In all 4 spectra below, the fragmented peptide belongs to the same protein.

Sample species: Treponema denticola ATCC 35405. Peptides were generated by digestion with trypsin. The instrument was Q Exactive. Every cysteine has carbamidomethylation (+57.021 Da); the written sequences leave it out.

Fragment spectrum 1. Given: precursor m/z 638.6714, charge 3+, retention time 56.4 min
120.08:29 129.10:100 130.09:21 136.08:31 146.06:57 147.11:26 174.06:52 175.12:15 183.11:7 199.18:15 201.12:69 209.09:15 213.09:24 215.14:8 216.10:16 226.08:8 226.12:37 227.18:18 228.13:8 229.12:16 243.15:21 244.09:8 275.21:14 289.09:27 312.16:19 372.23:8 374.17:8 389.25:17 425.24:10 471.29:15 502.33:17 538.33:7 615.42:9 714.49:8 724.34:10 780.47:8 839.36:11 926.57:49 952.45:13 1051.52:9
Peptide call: (ac)-MDIENTNKPDVILNKK (confidence 0.99)
Peak annotations: 129.10 y1-H2O, 130.09 y1-NH3, 146.06 a1, 147.11 y1, 174.06 b1, 275.21 y2, 289.09 b2, 312.16 int. PDV, 372.23 y3-NH3, 374.17 a3, 389.25 y3, 425.24 int. PDVI, 502.33 y4, 615.42 y5, 714.49 y6, 926.57 y8
Probably co-isolated: LLVIDNGSYGAR (2+, m/z 639.35): 175.12 y1, 227.18 b2, 724.34 y7, 839.36 y8, 952.45 y9, 1051.52 y10

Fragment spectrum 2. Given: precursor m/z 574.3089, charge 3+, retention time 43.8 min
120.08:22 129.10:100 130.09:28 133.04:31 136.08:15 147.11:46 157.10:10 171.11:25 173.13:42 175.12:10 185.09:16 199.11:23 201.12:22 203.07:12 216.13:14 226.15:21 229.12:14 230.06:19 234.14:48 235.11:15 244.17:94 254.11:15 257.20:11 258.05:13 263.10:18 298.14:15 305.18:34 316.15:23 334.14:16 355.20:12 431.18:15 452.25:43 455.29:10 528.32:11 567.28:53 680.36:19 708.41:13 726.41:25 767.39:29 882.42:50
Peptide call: KKPTPSSIDSIDFASK (confidence 0.99)
Peak annotations: 120.08 immonium F, 129.10 b2^2+, 130.09 y1-NH3, 147.11 y1, 157.10 int. PS-CO, 171.11 int. PT-CO, 173.13 int. SI-CO, 185.09 int. PS, 199.11 int. PT, 201.12 int. SI, 203.07 int. DS, 216.13 y2-H2O, 226.15 int. KP, 229.12 int. ID, 234.14 y2, 235.11 int. DF-CO, 257.20 b2, 263.10 int. DF, 298.14 int. SID-H2O, 305.18 y3, 316.15 int. SID, 334.14 int. DFA, 355.20 b7-NH3^2+, 431.18 int. DSID, 452.25 y4, 455.29 b4, 567.28 y5, 680.36 y6, 708.41 b7-H2O, 726.41 b7, 767.39 y7, 882.42 y8

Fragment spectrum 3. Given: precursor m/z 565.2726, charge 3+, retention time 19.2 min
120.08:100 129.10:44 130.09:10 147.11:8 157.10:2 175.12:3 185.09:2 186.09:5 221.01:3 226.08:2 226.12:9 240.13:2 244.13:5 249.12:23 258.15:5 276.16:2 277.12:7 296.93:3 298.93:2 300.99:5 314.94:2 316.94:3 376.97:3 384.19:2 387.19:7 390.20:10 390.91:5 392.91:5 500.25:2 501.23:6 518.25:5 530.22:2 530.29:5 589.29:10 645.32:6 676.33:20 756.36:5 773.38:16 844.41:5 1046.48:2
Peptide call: FEDKKSDAPSAQNEK (confidence 0.99)
Peak annotations: 120.08 immonium F, 129.10 y1-H2O, 130.09 y1-NH3, 147.11 y1, 157.10 int. PS-CO, 185.09 int. PS, 244.13 int. DK, 249.12 a2, 258.15 y2-H2O, 276.16 y2, 277.12 b2, 384.19 int. PSAQ, 387.19 y7^2+, 390.20 y3, 500.25 y4-H2O, 501.23 y4-NH3, 518.25 y4, 589.29 y5, 676.33 y6, 773.38 y7, 844.41 y8, 1046.48 y10

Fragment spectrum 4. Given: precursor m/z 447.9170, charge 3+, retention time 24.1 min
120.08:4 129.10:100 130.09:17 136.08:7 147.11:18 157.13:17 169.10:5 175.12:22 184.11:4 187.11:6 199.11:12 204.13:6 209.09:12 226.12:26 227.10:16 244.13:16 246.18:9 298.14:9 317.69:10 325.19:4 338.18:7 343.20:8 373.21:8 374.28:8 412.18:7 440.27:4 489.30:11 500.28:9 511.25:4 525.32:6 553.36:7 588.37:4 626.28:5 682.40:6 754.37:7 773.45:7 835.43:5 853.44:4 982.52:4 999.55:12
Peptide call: VDKPEANVDKVK (confidence 0.99)
Peak annotations: 129.10 y1-H2O, 130.09 y1-NH3, 147.11 y1, 187.11 a2, 246.18 y2, 298.14 int. PEA, 325.19 b3-H2O, 343.20 b3, 374.28 y3, 412.18 int. PEAN, 489.30 y4, 500.28 y9^2+, 511.25 int. PEANV, 588.37 y5, 626.28 int. PEANVD, 754.37 b7, 773.45 y7, 835.43 b8-H2O, 853.44 b8, 982.52 y9-NH3, 999.55 y9
Probably co-isolated: IRGPTHELHKR (3+, m/z 448.59): 175.12 y1, 440.27 y3, 525.32 b5, 553.36 y4, 682.40 y5

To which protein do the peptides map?
Translation initiation factor IF-2 (infB, Q73NP6).

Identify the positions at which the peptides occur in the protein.
MDIENTNKPDVILNKK (1-16), FEDKKSDAPSAQNEK (105-119), KKPTPSSIDSIDFASK (135-150), VDKPEANVDKVK (486-497).

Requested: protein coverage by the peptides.
59 of 896 amino acid residues (7%).